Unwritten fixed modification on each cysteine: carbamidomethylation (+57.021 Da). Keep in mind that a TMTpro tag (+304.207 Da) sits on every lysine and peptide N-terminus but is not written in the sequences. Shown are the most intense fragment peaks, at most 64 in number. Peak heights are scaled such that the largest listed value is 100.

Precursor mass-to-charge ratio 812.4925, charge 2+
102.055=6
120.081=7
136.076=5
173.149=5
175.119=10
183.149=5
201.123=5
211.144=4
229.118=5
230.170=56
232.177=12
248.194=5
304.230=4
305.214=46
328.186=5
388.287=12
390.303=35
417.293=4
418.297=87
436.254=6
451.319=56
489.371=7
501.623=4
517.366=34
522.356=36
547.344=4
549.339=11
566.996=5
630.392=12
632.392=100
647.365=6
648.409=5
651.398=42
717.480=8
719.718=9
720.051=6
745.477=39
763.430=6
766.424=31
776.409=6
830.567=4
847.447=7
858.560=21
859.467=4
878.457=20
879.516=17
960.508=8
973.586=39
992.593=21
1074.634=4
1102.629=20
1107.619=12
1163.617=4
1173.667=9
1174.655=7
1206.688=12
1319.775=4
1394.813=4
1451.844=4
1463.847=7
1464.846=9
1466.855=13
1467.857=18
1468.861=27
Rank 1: LVDLLDEAK (0.99)
Mods: only the fixed ones
Molecular formula: C61[13C]14H128N12[15N]4O22
Monoisotopic mass: 1622.9740 Da
Matched intensity: 67%
Measured neutral mass: 1622.970 Da
Residues the ladder does not order: none
Annotation:
m/z 102.055: imm E
m/z 201.123: internal DL-28
m/z 229.118: internal DL
m/z 305.214: whole tag
m/z 328.186: internal VDL
m/z 390.303: a1
m/z 418.297: b1
m/z 451.319: y1
m/z 489.371: a2
m/z 517.366: b2
m/z 522.356: y2
m/z 632.392: b3
m/z 651.398: y3
m/z 717.480: a4
m/z 745.477: b4
m/z 766.424: y4
m/z 830.567: a5
m/z 858.560: b5
m/z 879.516: y5
m/z 973.586: b6
m/z 992.593: y6
m/z 1074.634: a7
m/z 1102.629: b7
m/z 1107.619: y7
m/z 1173.667: b8
m/z 1206.688: y8

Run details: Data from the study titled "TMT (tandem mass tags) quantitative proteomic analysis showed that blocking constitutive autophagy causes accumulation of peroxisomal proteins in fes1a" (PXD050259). The sample was prepared from Arabidopsis thaliana. Experimental condition: material: seedlings; medium: MS solid medium. Proteolytic enzyme: trypsin. The fragmentation method was HCD, and the measurements were made on Q Exactive HF.